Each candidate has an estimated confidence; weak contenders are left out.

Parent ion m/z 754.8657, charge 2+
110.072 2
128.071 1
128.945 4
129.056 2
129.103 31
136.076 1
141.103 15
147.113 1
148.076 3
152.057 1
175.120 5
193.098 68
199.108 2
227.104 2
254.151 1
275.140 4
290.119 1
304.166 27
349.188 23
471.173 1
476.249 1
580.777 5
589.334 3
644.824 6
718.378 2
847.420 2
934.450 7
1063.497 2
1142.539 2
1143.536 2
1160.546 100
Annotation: 175.120 = y1, 304.166 = y2, 476.249 = y4, 589.334 = y5, 718.378 = y6, 847.420 = y7, 934.450 = y8, 1063.497 = y9, 1160.546 = y10, 580.777 = y10^2, 644.824 = y11^2, 349.188 = b2, 1142.539 = y10-18, 1143.536 = y10-17, 193.098 = a1, 199.108 = internal PE-28, 227.104 = internal PE, 136.076 = Imm-Y
First choice: [Carbamidomethyl]-YKPESEELTAER
Conf.: strong
Other contenders: none found
Modified residues: carbamidomethylation on the N-terminus | Precursor error: +0.9 ppm | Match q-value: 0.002 | Protein match: Protein disulfide-isomerase (P4HB, P07237) | Protein positions: 327-338

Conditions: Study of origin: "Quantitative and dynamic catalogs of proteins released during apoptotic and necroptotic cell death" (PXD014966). Sample source (organism): Homo sapiens. Sample details: time: 7 h; method: label-free. Digestion of the proteins employed trypsin. Dissociation method: HCD.